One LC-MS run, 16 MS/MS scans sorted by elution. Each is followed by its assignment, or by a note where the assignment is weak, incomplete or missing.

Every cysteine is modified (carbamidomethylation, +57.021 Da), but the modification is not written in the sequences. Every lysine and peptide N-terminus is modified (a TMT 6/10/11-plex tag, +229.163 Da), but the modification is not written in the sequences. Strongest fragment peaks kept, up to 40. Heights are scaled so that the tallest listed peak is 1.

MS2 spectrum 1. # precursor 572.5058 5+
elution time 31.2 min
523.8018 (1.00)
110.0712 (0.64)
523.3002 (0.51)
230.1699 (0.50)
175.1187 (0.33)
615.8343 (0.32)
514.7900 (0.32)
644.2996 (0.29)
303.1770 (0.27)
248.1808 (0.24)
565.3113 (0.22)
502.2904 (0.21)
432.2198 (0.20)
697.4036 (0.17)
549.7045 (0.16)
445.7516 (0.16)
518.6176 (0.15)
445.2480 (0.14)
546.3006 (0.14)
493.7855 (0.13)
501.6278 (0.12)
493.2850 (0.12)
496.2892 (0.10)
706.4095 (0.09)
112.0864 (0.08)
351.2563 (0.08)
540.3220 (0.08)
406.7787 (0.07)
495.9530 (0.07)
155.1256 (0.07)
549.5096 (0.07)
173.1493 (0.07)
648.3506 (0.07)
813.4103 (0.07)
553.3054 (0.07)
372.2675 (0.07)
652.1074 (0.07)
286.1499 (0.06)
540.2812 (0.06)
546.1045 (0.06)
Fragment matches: [(110.0712, "imm H"), (112.0864, "imm R-NH3"), (175.1187, "y1"), (230.1699, "intact tag"), (286.1499, "y2-NH3"), (303.1770, "y2"), (372.2675, "b2²⁺"), (406.7787, "b3-H3PO4²⁺"), (432.2198, "y3"), (565.3113, "y7²⁺"), (615.8343, "y8²⁺"), (644.2996, "y5"), (697.4036, "b9-H3PO4²⁺"), (813.4103, "y12²⁺")]
Best candidate: KRS[+79.9663]VSHGSNHTQKPDEQR [leaning] or KRSVS[+79.9663]HGSNHTQKPDEQR [doubtful]
Same sequence; the site is what is uncertain.

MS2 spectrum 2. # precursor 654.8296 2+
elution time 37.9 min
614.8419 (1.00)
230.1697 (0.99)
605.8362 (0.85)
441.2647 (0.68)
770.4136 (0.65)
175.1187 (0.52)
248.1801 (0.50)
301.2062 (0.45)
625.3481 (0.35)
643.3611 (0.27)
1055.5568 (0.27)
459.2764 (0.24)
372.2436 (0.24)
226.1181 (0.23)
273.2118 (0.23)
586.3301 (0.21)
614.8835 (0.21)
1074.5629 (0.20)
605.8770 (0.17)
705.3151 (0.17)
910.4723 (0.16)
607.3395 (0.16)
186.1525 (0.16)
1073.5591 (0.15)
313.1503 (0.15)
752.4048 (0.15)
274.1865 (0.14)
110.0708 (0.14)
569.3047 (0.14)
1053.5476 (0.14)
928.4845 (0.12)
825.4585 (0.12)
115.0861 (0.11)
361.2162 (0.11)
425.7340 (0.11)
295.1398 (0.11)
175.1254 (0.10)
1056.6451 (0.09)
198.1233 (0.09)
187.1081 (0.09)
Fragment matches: [(175.1187, "y1"), (187.1081, "internal-SV"), (198.1233, "internal-PQ-CO"), (226.1181, "internal-PQ"), (230.1697, "intact tag"), (273.2118, "a1"), (274.1865, "y2"), (295.1398, "internal-SPQ-H2O"), (301.2062, "b1"), (313.1503, "internal-SPQ"), (361.2162, "y3"), (372.2436, "b2"), (441.2647, "b3-H3PO4"), (569.3047, "y5-NH3"), (586.3301, "y5"), (605.8362, "precursor-H3PO4²⁺"), (625.3481, "b5-H3PO4"), (705.3151, "b5-H2O"), (752.4048, "y7-H2O"), (770.4136, "y7"), (910.4723, "y9-H3PO4")]
Best candidate: AAS[+79.9663]PSPQSVR [fairly confident] or AASPS[+79.9663]PQSVR [doubtful]
Same sequence; the site is what is uncertain.
Mass error: +0.7 ppm | Intensity explained: 61% | Residues whose order the peaks leave open: P4-S5, P6-Q7

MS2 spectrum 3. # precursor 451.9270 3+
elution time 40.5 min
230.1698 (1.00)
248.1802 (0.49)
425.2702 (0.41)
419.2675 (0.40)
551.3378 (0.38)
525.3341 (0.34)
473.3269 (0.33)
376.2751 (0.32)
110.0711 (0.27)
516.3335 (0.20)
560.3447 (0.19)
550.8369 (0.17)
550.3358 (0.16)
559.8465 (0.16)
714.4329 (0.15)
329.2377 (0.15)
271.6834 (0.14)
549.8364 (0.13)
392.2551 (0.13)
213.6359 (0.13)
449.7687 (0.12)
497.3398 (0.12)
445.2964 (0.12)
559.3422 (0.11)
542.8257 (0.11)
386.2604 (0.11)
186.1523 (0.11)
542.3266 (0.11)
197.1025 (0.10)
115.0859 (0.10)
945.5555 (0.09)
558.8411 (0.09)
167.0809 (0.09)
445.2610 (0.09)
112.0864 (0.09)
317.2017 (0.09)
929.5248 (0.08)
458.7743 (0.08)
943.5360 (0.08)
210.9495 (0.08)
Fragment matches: [(112.0864, "imm R-NH3"), (230.1698, "intact tag"), (271.6834, "b3²⁺"), (329.2377, "b1"), (376.2751, "y1"), (386.2604, "b2"), (419.2675, "precursor-H3PO4³⁺"), (445.2964, "y2-H3PO4"), (516.3335, "y3-H3PO4"), (525.3341, "b3-NH3"), (714.4329, "y5-H3PO4")]
Best candidate: VGRPTAS[+79.9663]K [fairly confident]
Mass error: +0.6 ppm | Intensity explained: 40% | Residues whose order the peaks leave open: P4-S7

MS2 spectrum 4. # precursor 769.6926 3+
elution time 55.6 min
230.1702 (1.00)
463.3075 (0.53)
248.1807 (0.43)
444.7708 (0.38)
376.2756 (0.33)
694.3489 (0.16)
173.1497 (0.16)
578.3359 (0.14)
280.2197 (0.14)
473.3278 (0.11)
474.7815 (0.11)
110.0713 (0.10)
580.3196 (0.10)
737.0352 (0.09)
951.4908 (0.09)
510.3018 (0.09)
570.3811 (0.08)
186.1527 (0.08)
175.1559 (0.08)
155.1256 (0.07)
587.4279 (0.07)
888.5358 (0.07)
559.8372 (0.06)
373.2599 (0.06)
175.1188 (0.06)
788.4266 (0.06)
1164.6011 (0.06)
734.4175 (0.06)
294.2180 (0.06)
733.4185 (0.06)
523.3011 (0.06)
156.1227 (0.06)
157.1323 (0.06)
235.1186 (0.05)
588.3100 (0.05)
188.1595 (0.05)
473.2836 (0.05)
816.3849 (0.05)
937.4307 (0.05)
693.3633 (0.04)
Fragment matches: [(230.1702, "intact tag"), (294.2180, "b1²⁺"), (376.2756, "y1"), (463.3075, "y2"), (578.3359, "y3"), (587.4279, "b1"), (737.0352, "precursor-H3PO4³⁺"), (816.3849, "b8-H3PO4²⁺")]
Best candidate: KYDY[+79.9663]YYNT[+79.9663]DSK [doubtful] or KYDY[+79.9663]YY[+79.9663]NTDSK [doubtful] or KYDY[+79.9663]Y[+79.9663]YNTDSK [doubtful] or KYDYY[+79.9663]YNT[+79.9663]DSK [doubtful]
Same sequence; the site is what is uncertain.

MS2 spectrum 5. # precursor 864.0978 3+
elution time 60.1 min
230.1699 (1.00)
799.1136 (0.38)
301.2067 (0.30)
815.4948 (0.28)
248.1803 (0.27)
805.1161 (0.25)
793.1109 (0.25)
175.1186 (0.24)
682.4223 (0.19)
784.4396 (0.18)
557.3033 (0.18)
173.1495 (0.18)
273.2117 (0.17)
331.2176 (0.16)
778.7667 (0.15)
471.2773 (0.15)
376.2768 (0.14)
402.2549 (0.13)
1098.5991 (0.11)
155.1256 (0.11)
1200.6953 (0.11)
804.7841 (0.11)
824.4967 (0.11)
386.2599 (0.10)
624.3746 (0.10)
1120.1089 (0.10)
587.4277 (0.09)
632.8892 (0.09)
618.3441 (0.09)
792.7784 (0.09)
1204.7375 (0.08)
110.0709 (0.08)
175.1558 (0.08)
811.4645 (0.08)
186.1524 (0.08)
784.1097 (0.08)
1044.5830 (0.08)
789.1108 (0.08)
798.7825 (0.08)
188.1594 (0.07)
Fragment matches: [(175.1186, "y1"), (230.1699, "intact tag"), (273.2117, "a1"), (301.2067, "b1"), (402.2549, "b2"), (471.2773, "b3-H3PO4"), (557.3033, "y5"), (618.3441, "b4-H3PO4"), (624.3746, "y9-NH3²⁺"), (632.8892, "y9²⁺"), (682.4223, "y10²⁺")]
Best candidate: ATS[+79.9663]FSS[+79.9663]AGEVPKPRPPSTR [tentative] or ATS[+79.9663]FS[+79.9663]SAGEVPKPRPPSTR [doubtful] or ATSFS[+79.9663]S[+79.9663]AGEVPKPRPPSTR [doubtful]
Same sequence; the site is what is uncertain.

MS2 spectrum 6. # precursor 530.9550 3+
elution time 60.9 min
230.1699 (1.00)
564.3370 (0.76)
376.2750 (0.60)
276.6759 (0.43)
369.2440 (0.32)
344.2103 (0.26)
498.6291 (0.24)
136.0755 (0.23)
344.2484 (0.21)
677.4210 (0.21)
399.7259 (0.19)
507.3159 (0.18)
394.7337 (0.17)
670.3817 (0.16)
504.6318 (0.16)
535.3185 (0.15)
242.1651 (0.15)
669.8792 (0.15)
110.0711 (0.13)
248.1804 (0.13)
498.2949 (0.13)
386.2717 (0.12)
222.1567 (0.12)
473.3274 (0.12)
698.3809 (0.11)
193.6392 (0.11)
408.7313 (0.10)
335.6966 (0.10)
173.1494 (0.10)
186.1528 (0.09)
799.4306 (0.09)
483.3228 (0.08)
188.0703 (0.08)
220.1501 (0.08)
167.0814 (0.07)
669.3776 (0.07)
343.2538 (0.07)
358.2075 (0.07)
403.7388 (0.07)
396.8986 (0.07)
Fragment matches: [(136.0755, "imm Y"), (193.6392, "b1²⁺"), (230.1699, "intact tag"), (242.1651, "b2²⁺"), (276.6759, "b3-H3PO4²⁺"), (358.2075, "b4-H3PO4²⁺"), (376.2750, "y1"), (386.2717, "b1"), (408.7313, "b5-H3PO4²⁺"), (483.3228, "b2"), (498.2949, "precursor-H3PO4³⁺"), (507.3159, "y2"), (564.3370, "y3"), (677.4210, "y4")]
Best candidate: RPS[+79.9663]YTLGMK [confident]
Mass error: +1.6 ppm | Intensity explained: 54% | Residues whose order the peaks leave open: S3-T5

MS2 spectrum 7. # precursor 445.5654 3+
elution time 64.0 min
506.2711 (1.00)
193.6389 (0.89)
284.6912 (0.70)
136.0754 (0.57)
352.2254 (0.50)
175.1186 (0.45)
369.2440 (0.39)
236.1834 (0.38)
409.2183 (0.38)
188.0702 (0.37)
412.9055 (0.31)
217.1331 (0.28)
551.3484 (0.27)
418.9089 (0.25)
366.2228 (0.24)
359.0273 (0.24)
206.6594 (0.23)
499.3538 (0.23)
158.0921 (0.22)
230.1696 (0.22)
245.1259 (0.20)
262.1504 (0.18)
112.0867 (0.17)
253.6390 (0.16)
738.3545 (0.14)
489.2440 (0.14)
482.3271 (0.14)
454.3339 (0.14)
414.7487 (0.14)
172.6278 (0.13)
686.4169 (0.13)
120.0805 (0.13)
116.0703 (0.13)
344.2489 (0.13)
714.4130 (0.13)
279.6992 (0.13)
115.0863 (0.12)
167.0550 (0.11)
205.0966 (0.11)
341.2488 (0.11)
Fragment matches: [(112.0867, "imm R-NH3"), (120.0805, "imm F"), (136.0754, "imm Y"), (158.0921, "y1-NH3"), (175.1186, "y1"), (193.6389, "b1²⁺"), (230.1696, "intact tag"), (245.1259, "y2-NH3"), (253.6390, "y4²⁺"), (262.1504, "y2"), (284.6912, "b3-H3PO4²⁺"), (366.2228, "b4-H3PO4²⁺"), (409.2183, "y3"), (412.9055, "precursor-H3PO4³⁺"), (414.7487, "b5-H3PO4²⁺"), (482.3271, "b2-NH3"), (489.2440, "y4-NH3"), (499.3538, "b2"), (506.2711, "y4"), (738.3545, "y6-H3PO4")]
Best candidate: RLS[+79.9663]YPFSR [confident]
Mass error: -0.2 ppm | Intensity explained: 61% | Residues whose order the peaks leave open: S3-Y4

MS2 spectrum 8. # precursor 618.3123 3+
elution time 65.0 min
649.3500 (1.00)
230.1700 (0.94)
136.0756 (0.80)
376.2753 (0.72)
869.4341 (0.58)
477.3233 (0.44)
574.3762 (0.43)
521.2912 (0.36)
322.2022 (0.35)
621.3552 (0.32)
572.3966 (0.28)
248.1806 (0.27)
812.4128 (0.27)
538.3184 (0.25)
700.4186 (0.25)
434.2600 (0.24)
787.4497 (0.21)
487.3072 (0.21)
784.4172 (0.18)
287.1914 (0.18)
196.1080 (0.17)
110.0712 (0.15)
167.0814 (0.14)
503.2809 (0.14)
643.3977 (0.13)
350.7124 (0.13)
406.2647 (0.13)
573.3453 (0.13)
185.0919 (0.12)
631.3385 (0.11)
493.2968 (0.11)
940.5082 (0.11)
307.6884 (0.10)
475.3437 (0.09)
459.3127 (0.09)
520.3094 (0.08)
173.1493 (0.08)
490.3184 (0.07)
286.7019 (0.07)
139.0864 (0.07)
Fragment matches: [(136.0756, "imm Y"), (230.1700, "intact tag"), (287.1914, "b1"), (322.2022, "y4-H3PO4²⁺"), (350.7124, "y5-H3PO4²⁺"), (376.2753, "y1"), (406.2647, "a2"), (434.2600, "b2"), (459.3127, "y2-H2O"), (477.3233, "y2"), (493.2968, "a3"), (503.2809, "b3-H2O"), (521.2912, "b3"), (574.3762, "y3"), (621.3552, "a4"), (631.3385, "b4-H2O"), (643.3977, "y4-H3PO4"), (649.3500, "b4"), (700.4186, "y5-H3PO4"), (784.4172, "a5"), (787.4497, "y6-H3PO4"), (812.4128, "b5"), (869.4341, "b6")]
Best candidate: GFSQYGVSGS[+79.9663]PTK [confident]
Mass error: -1.2 ppm | Intensity explained: 77% | Residues whose order the peaks leave open: V7-S10

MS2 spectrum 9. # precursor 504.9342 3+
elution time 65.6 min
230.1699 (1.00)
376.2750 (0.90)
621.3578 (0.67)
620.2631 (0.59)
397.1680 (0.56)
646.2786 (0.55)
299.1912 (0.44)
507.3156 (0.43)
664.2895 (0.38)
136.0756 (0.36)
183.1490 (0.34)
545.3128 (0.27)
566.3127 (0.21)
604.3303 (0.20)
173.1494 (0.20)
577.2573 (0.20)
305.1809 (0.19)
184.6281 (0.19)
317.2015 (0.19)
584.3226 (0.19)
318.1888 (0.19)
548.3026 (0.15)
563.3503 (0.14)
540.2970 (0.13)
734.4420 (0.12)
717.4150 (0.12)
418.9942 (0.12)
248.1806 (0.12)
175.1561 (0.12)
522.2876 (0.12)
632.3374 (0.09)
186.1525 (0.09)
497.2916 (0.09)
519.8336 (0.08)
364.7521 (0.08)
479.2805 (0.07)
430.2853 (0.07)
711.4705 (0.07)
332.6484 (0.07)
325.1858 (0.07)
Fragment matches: [(230.1699, "intact tag"), (325.1858, "internal-PLN"), (376.2750, "y1"), (397.1680, "b1"), (497.2916, "b3-H3PO4"), (507.3156, "y2"), (577.2573, "b3-H2O"), (584.3226, "b4-H3PO4"), (604.3303, "y3-NH3"), (621.3578, "y3"), (664.2895, "b4-H2O"), (717.4150, "y4-NH3"), (734.4420, "y4")]
Best candidate: S[+79.9663]PTSPLNMK [confident]
Mass error: -1.1 ppm | Intensity explained: 48% | Residues whose order the peaks leave open: P2-P5

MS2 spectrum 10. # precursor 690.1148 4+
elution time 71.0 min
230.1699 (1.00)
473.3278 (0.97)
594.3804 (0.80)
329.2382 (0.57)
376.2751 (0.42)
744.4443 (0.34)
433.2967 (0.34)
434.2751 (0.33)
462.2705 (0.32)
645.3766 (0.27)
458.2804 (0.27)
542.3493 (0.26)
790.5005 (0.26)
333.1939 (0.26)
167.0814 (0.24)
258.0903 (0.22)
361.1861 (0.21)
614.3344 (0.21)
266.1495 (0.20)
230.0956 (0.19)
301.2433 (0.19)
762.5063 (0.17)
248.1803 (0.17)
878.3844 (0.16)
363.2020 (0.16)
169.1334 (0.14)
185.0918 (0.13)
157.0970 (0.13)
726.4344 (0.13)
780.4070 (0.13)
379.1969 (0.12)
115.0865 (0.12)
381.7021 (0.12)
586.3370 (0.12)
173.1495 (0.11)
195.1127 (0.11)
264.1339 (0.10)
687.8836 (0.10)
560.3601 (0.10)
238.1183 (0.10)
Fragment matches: [(230.1699, "intact tag"), (266.1495, "internal-PPA"), (301.2433, "a1"), (329.2382, "b1"), (363.2020, "internal-PPAP"), (376.2751, "y1"), (462.2705, "internal-PPAPV"), (473.3278, "y2"), (542.3493, "y3-H2O"), (560.3601, "y3"), (594.3804, "b4"), (726.4344, "y5-H2O"), (744.4443, "y5"), (762.5063, "a6"), (790.5005, "b6")]
Best candidate: VPPAPVPCPPPS[+79.9663]PGPSAVPSSPK [leaning] or VPPAPVPCPPPSPGPS[+79.9663]AVPSSPK [doubtful]
Same sequence; the site is what is uncertain.

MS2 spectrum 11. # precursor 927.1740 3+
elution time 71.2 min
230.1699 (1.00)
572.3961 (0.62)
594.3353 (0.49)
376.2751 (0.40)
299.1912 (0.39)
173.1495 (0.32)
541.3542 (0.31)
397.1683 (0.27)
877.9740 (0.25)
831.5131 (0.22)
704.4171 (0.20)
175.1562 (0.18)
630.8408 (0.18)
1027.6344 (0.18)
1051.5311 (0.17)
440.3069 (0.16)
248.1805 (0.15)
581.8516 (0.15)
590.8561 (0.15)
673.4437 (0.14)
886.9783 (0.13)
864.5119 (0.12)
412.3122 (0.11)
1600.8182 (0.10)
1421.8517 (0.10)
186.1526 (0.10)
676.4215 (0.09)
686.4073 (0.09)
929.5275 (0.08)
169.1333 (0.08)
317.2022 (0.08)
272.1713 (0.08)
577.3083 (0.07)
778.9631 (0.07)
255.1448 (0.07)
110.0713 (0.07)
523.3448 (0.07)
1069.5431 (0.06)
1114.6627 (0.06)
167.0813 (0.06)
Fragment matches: [(230.1699, "intact tag"), (376.2751, "y1"), (397.1683, "b1"), (572.3961, "y3"), (630.8408, "b8-H3PO4²⁺"), (673.4437, "y4"), (831.5131, "y6"), (1027.6344, "y8"), (1114.6627, "y9"), (1421.8517, "y12")]
Best candidate: S[+79.9663]PSGPVKS[+79.9663]PPLSPVGTTPVK [leaning] or S[+79.9663]PS[+79.9663]GPVKSPPLSPVGTTPVK [doubtful]
Same sequence; the site is what is uncertain.

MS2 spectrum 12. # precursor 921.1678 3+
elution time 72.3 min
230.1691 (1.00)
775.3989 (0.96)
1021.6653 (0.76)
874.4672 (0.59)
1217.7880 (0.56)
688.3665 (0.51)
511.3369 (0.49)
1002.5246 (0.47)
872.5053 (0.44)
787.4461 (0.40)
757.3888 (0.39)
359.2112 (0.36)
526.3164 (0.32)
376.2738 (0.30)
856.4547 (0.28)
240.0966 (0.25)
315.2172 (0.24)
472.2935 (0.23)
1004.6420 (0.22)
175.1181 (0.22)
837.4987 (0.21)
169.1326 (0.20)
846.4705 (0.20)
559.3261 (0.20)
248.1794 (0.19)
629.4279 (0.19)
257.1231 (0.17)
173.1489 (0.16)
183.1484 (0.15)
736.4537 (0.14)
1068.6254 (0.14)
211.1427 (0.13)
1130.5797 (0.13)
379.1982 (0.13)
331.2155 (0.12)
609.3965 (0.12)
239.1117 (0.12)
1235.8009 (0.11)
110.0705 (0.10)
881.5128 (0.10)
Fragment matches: [(175.1181, "y1"), (183.1484, "internal-PL-CO"), (211.1427, "internal-PL"), (230.1691, "intact tag"), (257.1231, "internal-QQ"), (315.2172, "y3²⁺"), (331.2155, "a1"), (359.2112, "b1"), (472.2935, "b2"), (511.3369, "y7-H3PO4²⁺"), (559.3261, "b3"), (609.3965, "y9-H3PO4²⁺"), (629.4279, "y3"), (688.3665, "b4"), (757.3888, "b5-H2O"), (775.3989, "b5"), (846.4705, "a6"), (856.4547, "b6-H2O"), (874.4672, "b6"), (1002.5246, "b7"), (1021.6653, "y7-H3PO4"), (1130.5797, "b8"), (1217.7880, "y9-H3PO4")]
Best candidate: ELSESVQQQSTPVPLIS[+79.9663]PKR [confident]
Mass error: -0.5 ppm | Intensity explained: 71% | Residues whose order the peaks leave open: Q9-S17, P18-K19

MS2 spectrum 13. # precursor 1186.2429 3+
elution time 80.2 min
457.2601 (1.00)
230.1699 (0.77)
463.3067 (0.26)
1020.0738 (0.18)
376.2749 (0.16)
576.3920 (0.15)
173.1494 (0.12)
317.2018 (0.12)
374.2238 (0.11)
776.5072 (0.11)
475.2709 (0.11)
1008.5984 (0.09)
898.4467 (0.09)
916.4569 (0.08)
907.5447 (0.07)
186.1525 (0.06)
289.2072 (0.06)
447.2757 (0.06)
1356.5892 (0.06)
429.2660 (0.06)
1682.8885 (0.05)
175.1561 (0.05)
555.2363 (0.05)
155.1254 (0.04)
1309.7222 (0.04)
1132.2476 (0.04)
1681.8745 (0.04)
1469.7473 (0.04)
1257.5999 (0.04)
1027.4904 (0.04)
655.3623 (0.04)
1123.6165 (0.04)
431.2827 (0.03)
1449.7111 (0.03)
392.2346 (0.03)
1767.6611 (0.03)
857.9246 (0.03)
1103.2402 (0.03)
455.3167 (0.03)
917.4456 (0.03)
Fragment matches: [(230.1699, "intact tag"), (289.2072, "a1"), (317.2018, "b1"), (374.2238, "b2"), (376.2749, "y1"), (455.3167, "internal-KP"), (457.2601, "b3-H3PO4"), (463.3067, "y2"), (555.2363, "b3"), (576.3920, "y3"), (655.3623, "y10²⁺"), (776.5072, "y5"), (898.4467, "b7-H3PO4"), (907.5447, "y6"), (1008.5984, "y7"), (1020.0738, "y15²⁺"), (1027.4904, "b8-H3PO4"), (1123.6165, "y8"), (1309.7222, "y10"), (1681.8745, "y14"), (1682.8885, "y14 isotope")]
Best candidate: SGT[+79.9663]PTQDEM[+15.9949]MDKPTSSSVDTMSLLSK [fairly confident]
Mass error: +1.8 ppm | Intensity explained: 78% | Residues whose order the peaks leave open: P4-D11, P13-S16, S17-V18, S22-L23

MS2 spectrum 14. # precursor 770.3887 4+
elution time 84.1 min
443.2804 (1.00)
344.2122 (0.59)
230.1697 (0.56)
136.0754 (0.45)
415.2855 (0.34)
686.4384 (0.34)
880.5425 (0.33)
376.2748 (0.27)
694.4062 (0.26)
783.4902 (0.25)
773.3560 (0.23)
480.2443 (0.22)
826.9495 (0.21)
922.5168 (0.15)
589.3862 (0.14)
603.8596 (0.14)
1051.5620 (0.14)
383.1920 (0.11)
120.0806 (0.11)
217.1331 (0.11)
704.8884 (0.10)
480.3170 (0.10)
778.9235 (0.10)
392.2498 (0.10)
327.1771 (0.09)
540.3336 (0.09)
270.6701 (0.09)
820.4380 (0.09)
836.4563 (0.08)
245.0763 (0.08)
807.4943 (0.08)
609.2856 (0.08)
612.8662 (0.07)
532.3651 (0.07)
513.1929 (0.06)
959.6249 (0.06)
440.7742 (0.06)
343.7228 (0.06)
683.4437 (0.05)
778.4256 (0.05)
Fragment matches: [(120.0806, "imm F"), (136.0754, "imm Y"), (230.1697, "intact tag"), (245.0763, "internal-DE"), (343.7228, "y5²⁺"), (344.2122, "b1"), (376.2748, "y1"), (383.1920, "internal-PGLD"), (392.2498, "y6²⁺"), (415.2855, "a2"), (440.7742, "y7²⁺"), (443.2804, "b2"), (480.2443, "internal-PPGLD"), (532.3651, "y3"), (540.3336, "b3"), (589.3862, "y4"), (603.8596, "y10-H3PO4²⁺"), (609.2856, "internal-PPGLDE"), (686.4384, "y5"), (694.4062, "b5"), (704.8884, "y12-H3PO4²⁺"), (778.4256, "y13-H3PO4²⁺"), (778.9235, "y13-H3PO4²⁺ isotope"), (783.4902, "y6"), (807.4943, "b6"), (826.9495, "y14-H3PO4²⁺"), (880.5425, "y7"), (922.5168, "b7"), (1051.5620, "b8")]
Best candidate: NVPPGLDEYNPFSDSRT[+79.9663]PPPGGVK [leaning] or NVPPGLDEYNPFSDS[+79.9663]RTPPPGGVK [doubtful] or NVPPGLDEYNPFS[+79.9663]DSRTPPPGGVK [doubtful]
Same sequence; the site is what is uncertain.

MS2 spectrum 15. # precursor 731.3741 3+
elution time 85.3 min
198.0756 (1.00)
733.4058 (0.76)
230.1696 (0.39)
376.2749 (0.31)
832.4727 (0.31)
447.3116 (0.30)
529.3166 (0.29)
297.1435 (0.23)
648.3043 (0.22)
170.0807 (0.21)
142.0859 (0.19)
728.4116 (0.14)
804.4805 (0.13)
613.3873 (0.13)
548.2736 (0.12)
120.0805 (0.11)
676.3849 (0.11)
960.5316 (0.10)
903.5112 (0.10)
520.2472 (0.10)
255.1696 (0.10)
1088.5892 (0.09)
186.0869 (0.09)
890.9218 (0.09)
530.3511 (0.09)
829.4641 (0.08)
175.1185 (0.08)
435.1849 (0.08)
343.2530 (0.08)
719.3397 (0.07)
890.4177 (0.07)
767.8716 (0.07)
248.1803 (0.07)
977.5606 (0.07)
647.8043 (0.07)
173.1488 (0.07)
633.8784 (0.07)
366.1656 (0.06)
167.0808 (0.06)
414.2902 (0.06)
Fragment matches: [(120.0805, "imm F"), (230.1696, "intact tag"), (343.2530, "b1"), (376.2749, "y1"), (414.2902, "b2"), (447.3116, "y2"), (529.3166, "b3"), (530.3511, "y3-CH4SO"), (676.3849, "b4"), (733.4058, "b5"), (804.4805, "a6"), (832.4727, "b6"), (903.5112, "b7"), (960.5316, "b8"), (1088.5892, "b9")]
Best candidate: LADFGVAGQLT[+79.9663]DTM[+15.9949]AK [tentative] or LADFGVAGQLTDT[+79.9663]M[+15.9949]AK [tentative]
Same sequence; the site is what is uncertain.

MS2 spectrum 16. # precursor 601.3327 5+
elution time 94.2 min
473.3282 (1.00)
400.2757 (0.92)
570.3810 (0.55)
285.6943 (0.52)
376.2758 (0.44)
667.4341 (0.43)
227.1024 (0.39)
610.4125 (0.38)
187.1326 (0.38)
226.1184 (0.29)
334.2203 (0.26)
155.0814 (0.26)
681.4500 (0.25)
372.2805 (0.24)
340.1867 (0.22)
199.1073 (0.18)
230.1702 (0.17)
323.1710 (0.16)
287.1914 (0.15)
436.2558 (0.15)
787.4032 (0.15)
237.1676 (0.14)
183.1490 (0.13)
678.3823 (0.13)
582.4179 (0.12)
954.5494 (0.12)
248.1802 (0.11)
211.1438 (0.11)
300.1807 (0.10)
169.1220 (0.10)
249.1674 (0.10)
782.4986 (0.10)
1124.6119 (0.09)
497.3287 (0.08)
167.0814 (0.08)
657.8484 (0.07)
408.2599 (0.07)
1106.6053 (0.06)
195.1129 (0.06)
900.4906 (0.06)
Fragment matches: [(155.0814, "internal-PG"), (183.1490, "internal-IP-CO"), (195.1129, "internal-PP"), (199.1073, "internal-PE-CO"), (211.1438, "internal-IP"), (226.1184, "internal-PGA"), (227.1024, "internal-PE"), (230.1702, "intact tag"), (237.1676, "y2²⁺"), (285.6943, "y3²⁺"), (287.1914, "b1"), (323.1710, "internal-PGAP"), (334.2203, "y4²⁺"), (340.1867, "internal-PEL"), (372.2805, "a2"), (376.2758, "y1"), (400.2757, "b2"), (436.2558, "internal-PGAPL"), (473.3282, "y2"), (497.3287, "b3"), (570.3810, "y3"), (582.4179, "a4"), (610.4125, "b4"), (667.4341, "y4"), (681.4500, "b5"), (782.4986, "b6"), (954.5494, "b8"), (1124.6119, "b10-H3PO4")]
Best candidate: GIPLATGDTS[+79.9663]PEPELLPGAPLPPPK [leaning] or GIPLATGDT[+79.9663]SPEPELLPGAPLPPPK [doubtful]
Same sequence; the site is what is uncertain.

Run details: This one is from Homo sapiens. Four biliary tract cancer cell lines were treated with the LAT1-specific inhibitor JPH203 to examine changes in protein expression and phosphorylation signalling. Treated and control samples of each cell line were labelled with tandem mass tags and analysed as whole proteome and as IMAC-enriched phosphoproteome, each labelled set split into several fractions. The sample: strain: HuCCT1; material: biliary tract cancer cells; extract: IMAC phosphopeptide enrichment. Proteins were cut into peptides with trypsin. MS instrument: Q Exactive.